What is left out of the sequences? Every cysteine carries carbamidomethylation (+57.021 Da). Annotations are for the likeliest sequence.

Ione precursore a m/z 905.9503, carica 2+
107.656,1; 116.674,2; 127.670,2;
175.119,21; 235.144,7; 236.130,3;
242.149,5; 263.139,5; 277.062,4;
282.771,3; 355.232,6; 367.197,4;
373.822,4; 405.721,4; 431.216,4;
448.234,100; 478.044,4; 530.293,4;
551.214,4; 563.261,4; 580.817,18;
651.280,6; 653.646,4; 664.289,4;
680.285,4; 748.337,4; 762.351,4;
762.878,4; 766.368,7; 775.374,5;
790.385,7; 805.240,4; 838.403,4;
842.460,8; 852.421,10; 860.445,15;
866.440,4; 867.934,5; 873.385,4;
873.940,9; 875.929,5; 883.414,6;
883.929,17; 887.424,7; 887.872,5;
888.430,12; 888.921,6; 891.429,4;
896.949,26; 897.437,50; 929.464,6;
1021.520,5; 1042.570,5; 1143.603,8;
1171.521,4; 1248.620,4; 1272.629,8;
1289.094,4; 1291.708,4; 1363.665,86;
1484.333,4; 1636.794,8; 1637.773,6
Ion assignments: 175.119 y1; 235.144 a2; 263.139 b2; 448.234 y3; 530.293 y8 2+; 563.261 y4; 580.817 y9 2+; 651.280 b5; 762.351 b12 2+; 766.368 y12-NH3 2+; 790.385 y6; 896.949 prec-H2O 2+; 897.437 prec-NH3 2+; 929.464 y7-NH3; 1021.520 b8; 1143.603 y9-NH3; 1272.629 y10-NH3; 1363.665 b11; 1636.794 b13
Proposed sequence: YVMQETIRNLDCIR, probability 0.99
Mods: only the fixed ones
Elemental formula: C76H127N23O24S2
Monoisotopic mass: 1809.8866 Da
Order not fixed by the main ion series: Y1-V2, M3-E5, I7-R8, N9-L10

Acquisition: Which fragmentation method? HCD. No biological sample was used; the peptides were synthesised.